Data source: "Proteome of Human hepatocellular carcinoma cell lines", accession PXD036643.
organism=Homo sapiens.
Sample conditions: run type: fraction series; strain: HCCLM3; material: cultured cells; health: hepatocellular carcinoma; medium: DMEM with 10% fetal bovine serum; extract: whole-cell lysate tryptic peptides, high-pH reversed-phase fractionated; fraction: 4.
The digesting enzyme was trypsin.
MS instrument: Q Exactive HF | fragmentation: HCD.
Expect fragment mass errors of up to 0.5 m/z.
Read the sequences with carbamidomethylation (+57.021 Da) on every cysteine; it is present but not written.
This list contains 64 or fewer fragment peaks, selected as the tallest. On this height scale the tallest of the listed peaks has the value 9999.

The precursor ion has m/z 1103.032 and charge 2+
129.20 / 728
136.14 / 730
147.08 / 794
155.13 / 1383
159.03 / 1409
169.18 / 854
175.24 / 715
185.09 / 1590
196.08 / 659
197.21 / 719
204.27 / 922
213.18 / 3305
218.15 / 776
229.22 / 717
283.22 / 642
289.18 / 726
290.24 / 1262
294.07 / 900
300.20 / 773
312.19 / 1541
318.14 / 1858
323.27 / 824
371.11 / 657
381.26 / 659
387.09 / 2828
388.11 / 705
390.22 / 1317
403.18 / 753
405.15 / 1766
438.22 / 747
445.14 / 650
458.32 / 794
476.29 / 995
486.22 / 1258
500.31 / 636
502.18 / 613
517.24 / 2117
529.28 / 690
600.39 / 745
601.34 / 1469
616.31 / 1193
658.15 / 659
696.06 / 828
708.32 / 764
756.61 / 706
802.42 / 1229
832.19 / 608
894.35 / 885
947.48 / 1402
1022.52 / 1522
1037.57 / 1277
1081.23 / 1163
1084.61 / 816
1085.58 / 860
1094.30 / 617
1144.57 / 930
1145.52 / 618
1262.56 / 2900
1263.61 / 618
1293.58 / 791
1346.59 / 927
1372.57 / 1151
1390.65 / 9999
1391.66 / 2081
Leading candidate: DPVPGYSVPAAEHSTITAWGK and a sodium ion in place of a proton (+21.982 Da), position not fixed by the fragments, probability 40%
Ion assignments: y13 1390.65, b2 213.18, y13 iso1 1391.66, a2 185.09, b3 312.19, a6 601.34, Imm-W 159.03, y18^2 947.48, y3 390.22, y2 204.27, b3-H2O 294.07, b9-H2O 894.35, y13^2 696.06, y1 147.08, y12 1293.58, a5 438.22, Imm-Y 136.14, y1-H2O 129.20, a4 381.26